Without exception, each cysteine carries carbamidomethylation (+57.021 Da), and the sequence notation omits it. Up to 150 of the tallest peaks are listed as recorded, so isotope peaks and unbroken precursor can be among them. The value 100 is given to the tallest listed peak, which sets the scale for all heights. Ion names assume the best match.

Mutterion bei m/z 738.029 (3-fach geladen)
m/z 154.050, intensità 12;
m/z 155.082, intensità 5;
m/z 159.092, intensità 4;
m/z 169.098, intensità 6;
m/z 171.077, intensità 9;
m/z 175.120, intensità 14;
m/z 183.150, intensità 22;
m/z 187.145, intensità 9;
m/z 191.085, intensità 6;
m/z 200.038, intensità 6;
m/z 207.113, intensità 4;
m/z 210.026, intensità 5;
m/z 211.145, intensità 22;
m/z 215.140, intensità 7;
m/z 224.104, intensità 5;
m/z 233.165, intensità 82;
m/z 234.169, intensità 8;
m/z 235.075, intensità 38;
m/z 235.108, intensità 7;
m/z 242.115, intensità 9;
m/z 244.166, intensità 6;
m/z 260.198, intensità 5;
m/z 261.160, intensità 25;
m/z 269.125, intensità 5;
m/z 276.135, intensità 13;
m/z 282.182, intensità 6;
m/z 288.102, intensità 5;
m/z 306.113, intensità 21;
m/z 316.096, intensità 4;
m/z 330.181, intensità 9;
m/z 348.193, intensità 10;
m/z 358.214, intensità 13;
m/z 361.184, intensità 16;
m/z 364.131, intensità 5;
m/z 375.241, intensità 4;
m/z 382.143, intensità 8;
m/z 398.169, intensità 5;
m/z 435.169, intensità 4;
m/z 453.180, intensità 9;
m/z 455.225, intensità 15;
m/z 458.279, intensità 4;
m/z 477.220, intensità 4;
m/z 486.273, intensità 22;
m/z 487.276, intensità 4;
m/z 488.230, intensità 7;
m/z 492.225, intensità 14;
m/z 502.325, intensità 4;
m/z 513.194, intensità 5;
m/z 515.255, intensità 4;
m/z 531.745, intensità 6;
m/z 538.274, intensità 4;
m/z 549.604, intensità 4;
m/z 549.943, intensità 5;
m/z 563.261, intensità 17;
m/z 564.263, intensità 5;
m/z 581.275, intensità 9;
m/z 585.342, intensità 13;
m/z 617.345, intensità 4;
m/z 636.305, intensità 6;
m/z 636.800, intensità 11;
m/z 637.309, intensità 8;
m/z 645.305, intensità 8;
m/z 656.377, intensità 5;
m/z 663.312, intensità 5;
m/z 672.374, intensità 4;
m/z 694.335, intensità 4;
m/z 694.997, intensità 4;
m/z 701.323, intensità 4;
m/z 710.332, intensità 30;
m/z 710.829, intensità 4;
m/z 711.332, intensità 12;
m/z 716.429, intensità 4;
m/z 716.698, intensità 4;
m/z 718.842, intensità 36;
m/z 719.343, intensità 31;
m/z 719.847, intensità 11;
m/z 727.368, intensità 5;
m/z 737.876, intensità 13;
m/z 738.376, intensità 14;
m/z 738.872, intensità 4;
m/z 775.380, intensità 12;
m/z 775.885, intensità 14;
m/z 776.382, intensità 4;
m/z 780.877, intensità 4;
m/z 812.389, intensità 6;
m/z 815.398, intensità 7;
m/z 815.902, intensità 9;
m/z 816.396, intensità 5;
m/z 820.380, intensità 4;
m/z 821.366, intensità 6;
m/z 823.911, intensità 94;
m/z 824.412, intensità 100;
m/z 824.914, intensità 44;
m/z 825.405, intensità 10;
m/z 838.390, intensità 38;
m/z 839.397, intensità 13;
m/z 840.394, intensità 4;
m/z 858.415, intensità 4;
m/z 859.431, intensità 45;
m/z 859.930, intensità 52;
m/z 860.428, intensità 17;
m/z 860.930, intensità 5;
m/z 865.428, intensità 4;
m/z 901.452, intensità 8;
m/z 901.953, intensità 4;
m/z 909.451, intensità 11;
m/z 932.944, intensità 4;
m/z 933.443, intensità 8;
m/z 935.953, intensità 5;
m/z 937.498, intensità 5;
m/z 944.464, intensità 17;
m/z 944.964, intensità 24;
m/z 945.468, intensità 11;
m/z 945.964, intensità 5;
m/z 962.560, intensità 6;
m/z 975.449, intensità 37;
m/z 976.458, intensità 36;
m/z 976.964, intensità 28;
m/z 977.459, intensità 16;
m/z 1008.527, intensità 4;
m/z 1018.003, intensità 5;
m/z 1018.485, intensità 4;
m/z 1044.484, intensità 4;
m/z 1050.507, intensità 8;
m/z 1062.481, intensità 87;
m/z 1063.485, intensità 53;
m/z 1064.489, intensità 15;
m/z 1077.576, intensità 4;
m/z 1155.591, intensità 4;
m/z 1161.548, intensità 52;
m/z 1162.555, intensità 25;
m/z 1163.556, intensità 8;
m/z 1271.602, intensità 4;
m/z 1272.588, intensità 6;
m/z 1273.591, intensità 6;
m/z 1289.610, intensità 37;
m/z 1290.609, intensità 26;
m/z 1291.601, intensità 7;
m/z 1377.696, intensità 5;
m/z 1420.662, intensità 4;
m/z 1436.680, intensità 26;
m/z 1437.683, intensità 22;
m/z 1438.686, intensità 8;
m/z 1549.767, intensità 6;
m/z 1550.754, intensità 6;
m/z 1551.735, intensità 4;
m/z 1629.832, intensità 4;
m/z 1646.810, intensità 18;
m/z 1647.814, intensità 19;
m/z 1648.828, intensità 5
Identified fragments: 175.120 (y1), 361.184 (y3), 492.225 (y4), 563.261 (y5), 710.332 (y6), 838.390 (y7), 975.449 (y8), 488.230 (y8^2+), 1062.481 (y9), 531.745 (y9^2+), 1161.548 (y10), 581.275 (y10^2+), 1289.610 (y11), 645.305 (y11^2+), 1436.680 (y12), 718.842 (y12^2+), 1549.767 (y13), 775.380 (y13^2+), 1646.810 (y14), 823.911 (y14^2+), 859.431 (y15^2+), 932.944 (y16^2+), 261.160 (b2), 348.193 (b3), 663.312 (b6), 825.405 (b14^2+), 820.380 (y7-18), 821.366 (y7-17), 1271.602 (y11-18), 1272.588 (y11-17), 636.305 (y11-18^2+), 636.800 (y11-17^2+), 815.398 (y14-17^2+), 330.181 (b3-18), 477.220 (b4-18), 233.165 (a2), 716.698 (precursor-64^3+), 169.098 (int AP), 183.150 (int PL-28), 207.113 (int FS-28), 211.145 (int PL), 235.075 (int SM[Oxidation]), 235.108 (int FS), 276.135 (int FQ), 282.182 (int APL), 288.102 (int SM[Oxidation]A-18), 306.113 (int SM[Oxidation]A), 358.214 (int PLF), 364.131 (int FSM[Oxidation]-18), 382.143 (int FSM[Oxidation]), 453.180 (int FSM[Oxidation]A), 486.273 (int PLFQ), 585.342 (int PLFQV), 672.374 (int PLFQVS), 234.169 (a2 M+1), 487.276 (int PLFQ M+1), 564.263 (y5 M+1), 711.332 (y6 M+1), 719.343 (y12^2+ M+1), 719.847 (y12^2+ M+2), 775.885 (y13^2+ M+1), 776.382 (y13^2+ M+2), 815.902 (y14-17^2+ M+1), 824.412 (y14^2+ M+1), 824.914 (y14^2+ M+2), 839.397 (y7 M+1), 840.394 (y7 M+2), 859.930 (y15^2+ M+1), 860.428 (y15^2+ M+2), 860.930 (y15^2+ M+3), 933.443 (y16^2+ M+1), 976.458 (y8 M+1), 977.459 (y8 M+2), 1063.485 (y9 M+1), 1064.489 (y9 M+2), 1162.555 (y10 M+1), 1163.556 (y10 M+2), 1273.591 (y11-17 M+1), 1290.609 (y11 M+1), 1291.601 (y11 M+2), 1437.683 (y12 M+1), 1438.686 (y12 M+2), 1647.814 (y14 M+1), 1648.828 (y14 M+2)
Peptide candidates:
  IFSM[Oxidation]APLFQVSHQFAMGER (firm)
Modifications: oxidation on M4; Molecular formula: C100H150N26O27S2; Calculated mass: 2211.0605 Da; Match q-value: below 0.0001; Protein: Translocase of outer membrane 40 kDa subunit (FUG_LOCUS421448, A0A2H3HET7); Residues: 73-91; Organism: Gibberella zeae; Observed mass: 2211.065 Da

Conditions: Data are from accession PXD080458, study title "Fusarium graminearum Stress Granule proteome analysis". Species of origin: Fusarium graminearum. Sample conditions: extract: stress granule-enriched fraction. Digest: trypsin. MS/MS acquired on Q Exactive.